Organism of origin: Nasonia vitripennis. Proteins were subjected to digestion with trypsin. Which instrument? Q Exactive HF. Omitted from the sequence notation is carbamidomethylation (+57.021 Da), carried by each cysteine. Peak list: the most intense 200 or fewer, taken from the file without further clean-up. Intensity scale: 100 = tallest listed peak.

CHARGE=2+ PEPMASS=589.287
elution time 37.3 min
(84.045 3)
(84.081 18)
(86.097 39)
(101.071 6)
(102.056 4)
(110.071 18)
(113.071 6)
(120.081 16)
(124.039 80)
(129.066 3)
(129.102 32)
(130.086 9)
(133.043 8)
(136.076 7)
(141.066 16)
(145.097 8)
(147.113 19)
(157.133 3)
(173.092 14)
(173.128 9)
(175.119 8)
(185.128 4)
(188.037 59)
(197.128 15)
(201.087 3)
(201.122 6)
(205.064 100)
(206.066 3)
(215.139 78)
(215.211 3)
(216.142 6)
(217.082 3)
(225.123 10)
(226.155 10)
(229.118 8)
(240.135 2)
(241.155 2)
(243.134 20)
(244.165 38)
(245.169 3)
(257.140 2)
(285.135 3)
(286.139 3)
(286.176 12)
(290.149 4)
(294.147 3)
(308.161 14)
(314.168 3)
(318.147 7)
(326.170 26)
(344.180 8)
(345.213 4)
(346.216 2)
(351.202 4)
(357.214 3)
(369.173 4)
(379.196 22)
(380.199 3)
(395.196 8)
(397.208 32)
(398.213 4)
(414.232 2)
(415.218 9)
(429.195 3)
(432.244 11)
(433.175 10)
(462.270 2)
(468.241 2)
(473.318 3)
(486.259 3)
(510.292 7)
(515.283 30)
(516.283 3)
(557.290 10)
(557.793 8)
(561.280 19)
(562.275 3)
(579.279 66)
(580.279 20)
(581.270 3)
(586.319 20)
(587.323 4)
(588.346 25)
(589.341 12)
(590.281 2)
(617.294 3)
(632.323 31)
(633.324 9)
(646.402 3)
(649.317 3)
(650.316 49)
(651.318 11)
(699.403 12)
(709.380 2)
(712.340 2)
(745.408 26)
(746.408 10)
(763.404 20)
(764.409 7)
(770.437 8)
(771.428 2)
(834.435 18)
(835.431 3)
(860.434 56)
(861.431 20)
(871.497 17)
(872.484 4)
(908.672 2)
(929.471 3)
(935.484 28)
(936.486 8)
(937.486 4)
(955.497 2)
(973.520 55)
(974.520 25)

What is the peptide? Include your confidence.
GM[Oxidation]IDLAESTPK
Confidence: 90%

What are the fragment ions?
147.113 [y(1) +K]; 244.165 [y(2) +P]; 345.213 [y(3) +T]; 432.244 [y(4) +S]; 632.323 [y(6) +AE]; 745.408 [y(7) +L]; 860.434 [y(8) +D]; 973.520 [y(9) +I]; 205.064 [b(2) +GM[Oxidation]]; 318.147 [b(3) +I]; 433.175 [b(4) +D]; 617.294 [b(6) +LA]; 129.102 [y(1)-H2O]; 130.086 [y(1)-NH3]; 226.155 [y(2)-H2O]; 414.232 [y(4)-H2O]; 415.218 [y(4)-NH3]; 141.066 [b(2)-CH4SO]; 369.173 [b(4)-CH4SO]; 290.149 [a(3)]; 557.290 [parent-CH4SO(2+)]; 286.139 [STP internal]; 314.168 [LAE internal]; 429.195 [DLAE internal]; 84.045 [immonium E-H2O]; 84.081 [immonium K-NH3]; 86.097 [immonium L/I]; 102.056 [immonium E]; 206.066 [b(2) M+1]; 245.169 [y(2) M+1]; 557.793 [parent-CH4SO(2+) M+1]; 633.324 [y(6) M+1]; 746.408 [y(7) M+1]; 861.431 [y(8) M+1]; 974.520 [y(9) M+1]

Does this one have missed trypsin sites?
No site was missed.

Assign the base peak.
mz=205.064; ion=b(2); description=the first 2 residues (GM), charge 1+